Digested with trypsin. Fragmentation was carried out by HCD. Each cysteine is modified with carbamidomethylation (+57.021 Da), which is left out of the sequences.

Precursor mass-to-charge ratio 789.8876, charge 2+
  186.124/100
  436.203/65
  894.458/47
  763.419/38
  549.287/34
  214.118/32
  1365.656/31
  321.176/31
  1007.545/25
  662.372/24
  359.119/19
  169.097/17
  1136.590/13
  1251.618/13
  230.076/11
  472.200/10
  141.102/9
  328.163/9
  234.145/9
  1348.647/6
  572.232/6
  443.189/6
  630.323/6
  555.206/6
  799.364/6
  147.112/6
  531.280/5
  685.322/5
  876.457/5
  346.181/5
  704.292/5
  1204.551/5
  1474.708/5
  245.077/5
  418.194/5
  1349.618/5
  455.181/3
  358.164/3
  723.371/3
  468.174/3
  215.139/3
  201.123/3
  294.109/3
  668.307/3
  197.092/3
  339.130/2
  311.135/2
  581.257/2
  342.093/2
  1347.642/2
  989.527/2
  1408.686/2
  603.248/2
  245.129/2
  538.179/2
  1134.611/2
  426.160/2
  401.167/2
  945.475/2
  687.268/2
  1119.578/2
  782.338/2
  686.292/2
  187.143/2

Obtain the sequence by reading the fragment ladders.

The precursor ion at m/z 789.8876 carries charge 2+, so its neutral mass is 1577.761 Da.

The y-ion series, read from the C-terminus, with a start of 19.018 (water plus a proton):
y1 147.112: +128.094 = K
y2 234.145: +87.033 = S
y3 321.176: +87.031 = S
y4 436.203: +115.027 = possibly D
y5 549.287: +113.084 = L/I
y6 662.372: +113.085 = L/I
y7 763.419: +101.047 = T
y8 894.458: +131.039 = M
y9 1007.545: +113.087 = L/I
y10 1136.590: +129.045 = E
y11 1251.618: +115.028 = D
y12 1365.656: +114.038 = N
From the last y ion to the intact peptide (MH+): 213.11 = a gap, perhaps G + R, or N + V

The b series is read from the N-terminus and starts from a proton (1.007):
b2 214.118: +213.111 = a gap, perhaps G + R, or N + V
b3 328.163: +114.045 = N
b4 443.189: +115.026 = D
b5 572.232: +129.043 = E
b6 685.322: +113.090 = L/I

These steps get as far as [gap 213.111]NDELMTLL[gap 115.027]SSK, leaving the gaps open. Any L could be I.

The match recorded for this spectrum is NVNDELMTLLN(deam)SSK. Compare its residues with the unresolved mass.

213.111 = NV (calculated 213.111)
115.027 = N(deam) (calculated 115.027)
Whole peptide: calculated 1577.761 Da, measured 1577.761.

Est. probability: 99%
Labelled peaks: y1 at 147.112, a2 at 186.124, int. TL-CO at 187.143, b2-NH3 at 197.092, b2 at 214.118, int. TL at 215.139, int. ND at 230.076, y2 at 234.145, int. DE at 245.077, b3-NH3 at 311.135, y3 at 321.176, b3 at 328.163, int. LMT at 346.181, int. DEL at 358.164, int. NDE at 359.119, y4-H2O at 418.194, b4-NH3 at 426.160, y4 at 436.203, b4 at 443.189, int. NDEL at 472.200, y5-H2O at 531.280, y5 at 549.287, b5-NH3 at 555.206, b5 at 572.232, y6 at 662.372, b6 at 685.322, y7 at 763.419, y8-H2O at 876.457, y8 at 894.458, y9-H2O at 989.527, y9 at 1007.545, y10 at 1136.590, y11 at 1251.618, y12-H2O at 1347.642, y12 at 1365.656